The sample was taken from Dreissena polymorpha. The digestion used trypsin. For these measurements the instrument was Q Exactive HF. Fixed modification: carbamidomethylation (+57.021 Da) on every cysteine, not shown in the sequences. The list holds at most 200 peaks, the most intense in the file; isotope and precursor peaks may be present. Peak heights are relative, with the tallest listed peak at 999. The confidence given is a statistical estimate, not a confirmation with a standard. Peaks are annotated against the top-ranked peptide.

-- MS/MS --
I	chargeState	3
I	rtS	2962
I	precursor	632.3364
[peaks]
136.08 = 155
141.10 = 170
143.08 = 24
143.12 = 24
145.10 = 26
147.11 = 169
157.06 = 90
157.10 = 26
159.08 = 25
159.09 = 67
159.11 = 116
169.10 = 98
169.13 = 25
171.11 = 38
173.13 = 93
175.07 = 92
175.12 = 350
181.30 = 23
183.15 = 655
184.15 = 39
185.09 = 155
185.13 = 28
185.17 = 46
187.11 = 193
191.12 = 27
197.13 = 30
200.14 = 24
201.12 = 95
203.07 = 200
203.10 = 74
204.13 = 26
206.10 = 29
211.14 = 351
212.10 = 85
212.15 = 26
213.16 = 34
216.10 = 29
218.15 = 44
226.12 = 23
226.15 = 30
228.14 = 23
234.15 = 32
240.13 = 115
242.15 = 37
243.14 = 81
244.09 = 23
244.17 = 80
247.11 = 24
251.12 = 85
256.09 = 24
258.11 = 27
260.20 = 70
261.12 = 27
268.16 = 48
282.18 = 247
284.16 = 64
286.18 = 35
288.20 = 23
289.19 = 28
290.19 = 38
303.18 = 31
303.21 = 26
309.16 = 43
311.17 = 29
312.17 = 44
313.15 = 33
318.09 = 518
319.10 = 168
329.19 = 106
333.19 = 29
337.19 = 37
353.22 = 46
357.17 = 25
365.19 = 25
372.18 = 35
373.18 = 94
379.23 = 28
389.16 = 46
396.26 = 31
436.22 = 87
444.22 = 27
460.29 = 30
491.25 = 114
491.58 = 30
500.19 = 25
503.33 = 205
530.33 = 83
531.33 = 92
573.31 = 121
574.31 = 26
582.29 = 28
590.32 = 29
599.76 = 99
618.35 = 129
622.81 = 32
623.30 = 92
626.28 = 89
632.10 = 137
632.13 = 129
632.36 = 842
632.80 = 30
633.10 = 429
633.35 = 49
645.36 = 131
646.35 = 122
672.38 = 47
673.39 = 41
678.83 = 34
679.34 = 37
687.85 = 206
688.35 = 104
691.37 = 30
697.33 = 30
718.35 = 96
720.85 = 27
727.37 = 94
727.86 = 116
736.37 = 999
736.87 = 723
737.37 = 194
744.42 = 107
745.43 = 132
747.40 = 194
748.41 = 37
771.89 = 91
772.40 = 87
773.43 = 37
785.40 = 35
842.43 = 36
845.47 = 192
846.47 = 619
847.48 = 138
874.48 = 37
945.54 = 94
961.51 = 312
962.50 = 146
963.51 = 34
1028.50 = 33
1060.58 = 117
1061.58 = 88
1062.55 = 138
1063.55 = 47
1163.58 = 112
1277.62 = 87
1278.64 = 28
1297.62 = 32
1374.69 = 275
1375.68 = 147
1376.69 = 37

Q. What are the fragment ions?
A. y1 +R = 175.12; y2 +K = 303.21; y4 +SI = 503.33; y6 +ED = 747.40; y7 +V = 846.47; y8 +D = 961.51; y9 +T = 1062.55; y10 +T = 1163.58; y10++ = 582.29; y12 +PN = 1374.69; y12++ = 687.85; y13++ +P = 736.37; y14++ +A = 771.89; b2 +AA = 143.08; b3 +P = 240.13; b4 +I = 353.22; b7 +APP = 618.35; b13 = 1277.62; y3-NH3++ = 200.14; y12-H2O++ = 678.83; y12-NH3++ = 679.34; y13-H2O++ = 727.37; y13-NH3++ = 727.86; int. API = 282.18; int. PPN = 309.16; int. PNT = 313.15; int. PIAP = 379.23; int. PPNTTD = 626.28; y12++ isotope = 688.35; y13++ isotope = 736.87; y13++ 2nd isotope = 737.37; y6 isotope = 748.41; y14++ isotope = 772.40; y8 isotope = 962.50; y8 2nd isotope = 963.51; y9 isotope = 1063.55; y12 isotope = 1375.68; y12 2nd isotope = 1376.69

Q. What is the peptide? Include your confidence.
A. AAPIAPPNTTDVEDSIKR - 0.99
Looks chimeric with: SDDVTVDAGLAAK, 2+, precursor 631.32. Ions: y1 = 147.11; b2 = 203.07; y2 = 218.15; y3 = 289.19; b3 = 318.09; y6 = 530.33; y7 = 645.36; y8 = 744.42; y9 = 845.47